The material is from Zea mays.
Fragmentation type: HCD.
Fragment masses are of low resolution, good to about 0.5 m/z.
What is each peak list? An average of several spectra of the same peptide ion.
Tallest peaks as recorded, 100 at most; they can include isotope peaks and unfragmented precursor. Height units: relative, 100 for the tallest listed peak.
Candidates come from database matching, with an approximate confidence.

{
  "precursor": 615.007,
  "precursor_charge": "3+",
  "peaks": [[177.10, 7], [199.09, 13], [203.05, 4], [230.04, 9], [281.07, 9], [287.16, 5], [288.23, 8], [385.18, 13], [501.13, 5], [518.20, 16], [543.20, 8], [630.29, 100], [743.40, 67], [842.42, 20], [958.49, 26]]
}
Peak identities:
y2 +IR: 288.23
y5 +LDN: 630.29
y6 +L: 743.40
y7 +V: 842.42
b9++: 501.13
y3-NH3: 385.18
Call: FNLNVQAVDVLLDNIR
Reliability: probable, 90%
Competing matches: none in contention
Share of listed intensity explained: 69% | Cleavages seen: 4 of 15 | Residues whose order the peaks leave open: F1-D9, L12-N14, I15-R16